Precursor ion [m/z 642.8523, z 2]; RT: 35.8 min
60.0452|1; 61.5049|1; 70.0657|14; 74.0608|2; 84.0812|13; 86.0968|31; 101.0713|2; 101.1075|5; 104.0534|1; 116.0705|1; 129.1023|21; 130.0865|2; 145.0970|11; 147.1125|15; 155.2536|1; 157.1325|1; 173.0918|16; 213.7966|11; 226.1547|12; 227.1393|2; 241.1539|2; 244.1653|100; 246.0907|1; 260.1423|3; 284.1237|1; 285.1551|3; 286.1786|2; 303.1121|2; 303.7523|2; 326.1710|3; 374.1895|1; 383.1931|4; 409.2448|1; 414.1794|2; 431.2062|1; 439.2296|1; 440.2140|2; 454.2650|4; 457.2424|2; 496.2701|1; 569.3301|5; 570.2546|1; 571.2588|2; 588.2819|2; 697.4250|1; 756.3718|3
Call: TAIGNMKPLDPK (confidence 0.99)
PTMs: none
Precursor mass error: -0.6 ppm
Intensity explained: 88%
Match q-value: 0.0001
Protein match: Exopolysaccharide export protein/domain GumC/Wzc1 (GumC) (R53137_KAKDMLNK_00104, A0ABN9YNG7)
Organism: Fructobacillus tropaeoli
Order not fixed by the main ion series: T1-A2, G4-N5, P8-D10
Labelled peaks: 147.1125 = y1, 244.1653 = y2, 569.3301 = y5, 697.4250 = y6, 173.0918 = b2, 286.1786 = b3, 457.2424 = b5, 588.2819 = b6, 129.1023 = y1-H2O, 130.0865 = y1-NH3, 226.1547 = y2-H2O, 227.1393 = y2-NH3, 454.2650 = y4-H2O, 439.2296 = b5-H2O, 440.2140 = b5-NH3, 571.2588 = b6-NH3, 74.0608 = a1, 145.0970 = a2, 246.0907 = internal NM, 260.1423 = internal MK, 285.1551 = internal IGN, 303.1121 = internal GNM, 326.1710 = internal PLD, 431.2062 = internal GNMK, 70.0657 = imm. P, 84.0812 = imm. K-NH3, 86.0968 = imm. L/I, 101.1075 = imm. K, 104.0534 = imm. M

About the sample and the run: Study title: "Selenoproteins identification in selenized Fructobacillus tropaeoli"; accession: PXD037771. Species sampled: Fructobacillus tropaeoli. Sample conditions: strain: CRL 2034; material: cell-free extract; medium: MRSf; time: 24 h growth; extract: size-exclusion chromatography selenium peak fraction, trypsin digest. The peptides result from digestion with trypsin. MS2 spectra: HCD, acquired on Q Exactive HF.